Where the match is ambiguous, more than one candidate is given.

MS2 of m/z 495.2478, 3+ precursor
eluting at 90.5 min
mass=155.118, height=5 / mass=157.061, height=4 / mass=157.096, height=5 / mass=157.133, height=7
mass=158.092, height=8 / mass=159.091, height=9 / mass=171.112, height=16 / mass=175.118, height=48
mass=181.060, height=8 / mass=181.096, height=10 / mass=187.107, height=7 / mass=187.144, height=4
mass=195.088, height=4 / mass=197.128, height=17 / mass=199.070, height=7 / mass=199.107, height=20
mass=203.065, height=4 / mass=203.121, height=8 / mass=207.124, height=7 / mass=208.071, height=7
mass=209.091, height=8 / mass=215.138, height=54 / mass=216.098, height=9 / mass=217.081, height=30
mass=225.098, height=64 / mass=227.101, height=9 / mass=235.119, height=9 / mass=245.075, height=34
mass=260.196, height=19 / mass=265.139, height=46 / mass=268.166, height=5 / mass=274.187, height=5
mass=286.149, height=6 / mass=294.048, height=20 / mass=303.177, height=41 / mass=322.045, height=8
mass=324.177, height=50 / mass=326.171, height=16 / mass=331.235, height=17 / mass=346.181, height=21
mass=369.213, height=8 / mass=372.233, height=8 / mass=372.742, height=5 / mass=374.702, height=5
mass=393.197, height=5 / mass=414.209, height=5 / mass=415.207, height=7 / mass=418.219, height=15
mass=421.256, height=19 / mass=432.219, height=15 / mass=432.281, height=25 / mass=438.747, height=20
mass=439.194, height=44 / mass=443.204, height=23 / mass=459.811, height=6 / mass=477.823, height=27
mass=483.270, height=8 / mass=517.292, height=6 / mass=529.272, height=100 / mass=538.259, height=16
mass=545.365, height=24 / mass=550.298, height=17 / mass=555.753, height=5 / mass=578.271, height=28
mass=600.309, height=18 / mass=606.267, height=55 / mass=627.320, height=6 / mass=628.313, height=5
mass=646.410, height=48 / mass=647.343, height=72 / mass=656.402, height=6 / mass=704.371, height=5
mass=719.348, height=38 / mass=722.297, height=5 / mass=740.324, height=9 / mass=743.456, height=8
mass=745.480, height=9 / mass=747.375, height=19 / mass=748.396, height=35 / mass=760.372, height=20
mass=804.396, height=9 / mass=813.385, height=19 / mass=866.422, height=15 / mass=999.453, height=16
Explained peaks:
529.272,y4
606.267,b5-H2O
175.118,y1
265.139,y4++
303.177,y2
719.348,b6-H2O
443.204,b4-H2O
199.107,a2
747.375,y6
600.309,y5
432.219,y3
866.422,b7-H2O
227.101,b2
209.091,b2-H2O
158.092,y1-NH3
286.149,y2-NH3
414.209,y3-H2O
Matches:
* EPPHYIFAPEQR - 99%
PTMs: none | Formula: C69H98N18O19 | Calculated monoisotopic mass: 1482.7256 Da | Explained intensity: 31% | Bonds covered: 7 of 11 | Protein: Glucose-6-phosphate 1-dehydrogenase (zwf, O68282) | Residues: 352-363 | Species: Pseudomonas aeruginosa | Residues the ladder does not order: E1-P2, P3-I6
Probable second peptide in the scan: SHVDVSDPTLTALK, 3+, precursor 494.93. Ions: b2 225.098, y2 260.196, y3 331.235, y4 432.281, b4 439.194, b5 538.259, y5 545.365, y6 646.410, b7 740.324

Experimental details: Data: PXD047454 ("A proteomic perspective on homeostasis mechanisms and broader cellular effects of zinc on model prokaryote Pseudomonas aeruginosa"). Sample: Pseudomonas aeruginosa PAO1. Proteomic study of how zinc availability affects Pseudomonas aeruginosa, comparing cultures grown in M9 minimal medium with or without 14.2 µM added Zn2+. Strain MPAO1 and a cntM knockout unable to make the zinc-complexing metabolite pseudopaline were used, with biological triplicates analysed by both DDA and DIA. Sample details: material: cells; medium: M9 minimal medium; time: 16 h (mid-log phase). Digested with trypsin. Data were collected on Q Exactive.